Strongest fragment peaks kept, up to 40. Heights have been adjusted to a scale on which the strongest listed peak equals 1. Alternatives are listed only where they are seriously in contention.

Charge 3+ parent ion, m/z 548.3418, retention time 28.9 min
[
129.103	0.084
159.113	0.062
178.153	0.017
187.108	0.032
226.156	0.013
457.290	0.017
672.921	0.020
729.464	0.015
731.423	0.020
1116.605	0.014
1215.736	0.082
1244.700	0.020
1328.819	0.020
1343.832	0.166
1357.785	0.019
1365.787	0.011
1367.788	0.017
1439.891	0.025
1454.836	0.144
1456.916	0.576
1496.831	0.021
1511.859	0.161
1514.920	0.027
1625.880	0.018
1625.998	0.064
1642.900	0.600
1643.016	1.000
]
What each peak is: 731.423: y6; 1215.736: y10; 1343.832: y11; 1456.916: y12; 187.108: b2; 129.103: y1-H2O; 226.156: y2-H2O; 1439.891: y12-NH3; 159.113: a2; 1643.016: parent
Shortlist:
#1 SVLKSRKLAYRPPK (highly likely)
Formula: C75H131N23O18
Calculated mass: 1642.0042 Da
Share of listed intensity explained: 63%
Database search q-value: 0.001
Protein match: Cytochrome c1, heme protein, mitochondrial (CYC1, P08574)
Protein positions: 312-325
Measured neutral mass: 1642.004 Da

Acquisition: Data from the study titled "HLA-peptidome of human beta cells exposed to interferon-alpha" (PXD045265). Material from Homo sapiens was analysed. Conditions of this sample: strain: ECN90 beta-cell line; material: pancreatic beta cells; treatment: interferon-alpha; fraction: odd HPLC fractions pool. Digestion protocol: none (no protease). Spectra were acquired on Q Exactive HF.